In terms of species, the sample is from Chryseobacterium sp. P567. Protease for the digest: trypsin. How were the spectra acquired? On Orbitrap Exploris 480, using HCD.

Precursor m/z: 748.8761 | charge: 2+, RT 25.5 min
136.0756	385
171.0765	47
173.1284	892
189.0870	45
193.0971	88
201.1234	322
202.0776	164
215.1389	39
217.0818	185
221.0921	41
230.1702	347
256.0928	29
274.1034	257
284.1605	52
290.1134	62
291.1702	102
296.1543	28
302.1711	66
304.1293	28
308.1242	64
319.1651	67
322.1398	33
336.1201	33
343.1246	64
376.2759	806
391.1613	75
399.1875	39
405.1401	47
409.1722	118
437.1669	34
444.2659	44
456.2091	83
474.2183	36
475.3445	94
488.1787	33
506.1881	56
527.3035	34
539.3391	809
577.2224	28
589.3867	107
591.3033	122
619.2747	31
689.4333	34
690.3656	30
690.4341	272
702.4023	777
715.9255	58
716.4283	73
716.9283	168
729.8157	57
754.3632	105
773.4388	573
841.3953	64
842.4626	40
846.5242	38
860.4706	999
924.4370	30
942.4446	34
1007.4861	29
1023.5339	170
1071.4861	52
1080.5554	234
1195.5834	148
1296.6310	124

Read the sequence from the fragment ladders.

Charge 2+ and m/z 748.8761 put the neutral mass of the precursor at 1495.738 Da.

y ladder, starting at 19.018 for water plus a proton, read from the C-terminus:
y1 376.2759: +357.2581 = K(+229.16)
y2 539.3391: +163.0632 = Y
y3 702.4023: +163.0632 = Y
y4 773.4388: +71.0365 = A
y5 860.4706: +87.0318 = S
y6 1023.5339: +163.0633 = Y
y7 1080.5554: +57.0215 = G
y8 1195.5834: +115.0280 = D
y9 1296.6310: +101.0476 = T
Delta (MH+ - last y): 200.11 = a gap that could be L/I + S, or T + V

We read the b series from the N-terminus, starting from a proton (1.007):
b2 201.1234: +200.1161 = a gap that could be L/I + S, or T + V
b3 302.1711: +101.0477 = T
b5 474.2183: +172.0472 = a gap that could be D + G

Partial sequence: <200.1161>TDGYSAYYK(tmt).

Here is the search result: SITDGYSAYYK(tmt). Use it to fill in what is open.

200.1161: SI, 200.116 by calculation
Calculated mass 1495.740 Da; observed 1495.738 Da.

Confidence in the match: confident, 99%
Ions assigned: 376.2759 y(1), 539.3391 y(2), 702.4023 y(3), 773.4388 y(4), 860.4706 y(5), 1023.5339 y(6), 1080.5554 y(7), 1195.5834 y(8), 1296.6310 y(9), 201.1234 b(2), 302.1711 b(3), 474.2183 b(5), 842.4626 y(5)-H2O, 284.1605 b(3)-H2O, 399.1875 b(4)-H2O, 456.2091 b(5)-H2O, 619.2747 b(6)-H2O, 173.1284 a(2), 189.0870 int(TD-CO), 193.0971 int(GY-CO), 215.1389 int(IT), 217.0818 int(TD), 221.0921 int(GY), 256.0928 int(TDG-H2O), 274.1034 int(TDG), 290.1134 int(GYS-H2O), 304.1293 int(YSA-H2O), 308.1242 int(GYS), 322.1398 int(YSA), 336.1201 int(DGY), 437.1669 int(TDGY), 136.0756 imm. Y, 230.1702 intact tag